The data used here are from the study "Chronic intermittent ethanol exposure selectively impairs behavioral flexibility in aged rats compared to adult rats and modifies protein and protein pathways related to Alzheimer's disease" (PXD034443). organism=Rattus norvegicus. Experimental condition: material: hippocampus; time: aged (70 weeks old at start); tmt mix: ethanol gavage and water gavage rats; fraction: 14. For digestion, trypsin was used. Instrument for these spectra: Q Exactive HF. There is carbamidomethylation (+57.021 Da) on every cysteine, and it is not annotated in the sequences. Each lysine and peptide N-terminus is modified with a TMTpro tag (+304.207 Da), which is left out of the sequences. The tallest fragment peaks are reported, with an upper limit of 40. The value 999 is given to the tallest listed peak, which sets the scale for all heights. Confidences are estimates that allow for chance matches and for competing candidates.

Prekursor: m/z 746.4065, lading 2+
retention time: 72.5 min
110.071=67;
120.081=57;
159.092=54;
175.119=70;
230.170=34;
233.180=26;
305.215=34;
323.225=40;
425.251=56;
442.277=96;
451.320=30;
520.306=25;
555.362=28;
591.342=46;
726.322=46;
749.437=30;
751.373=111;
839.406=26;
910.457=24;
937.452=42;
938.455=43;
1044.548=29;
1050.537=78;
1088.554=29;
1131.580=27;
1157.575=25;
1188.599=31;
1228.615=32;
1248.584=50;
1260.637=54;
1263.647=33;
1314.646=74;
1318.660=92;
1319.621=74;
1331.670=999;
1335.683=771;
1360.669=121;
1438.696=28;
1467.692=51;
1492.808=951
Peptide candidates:
- GSAACWLPLGR: 90%
Elemental formula: C60[13C]7H107N17[15N]2O17S | Calculated monoisotopic mass: 1490.7989 Da | Mass error: -0.3 ppm | Matched intensity: 15% | Bond coverage: 6 of 10 | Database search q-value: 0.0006 | Taxon: Rattus norvegicus | Observed mass: 1490.798 Da
Labelled peaks:
- imm(W), 159.092
- y1, 175.119
- intact tag, 305.215
- y4-NH3, 425.251
- y4, 442.277
- b3, 520.306
- y5, 555.362
- b4, 591.342
- b5, 751.373
- b6, 937.452
- b6 iso1, 938.455
- b7, 1050.537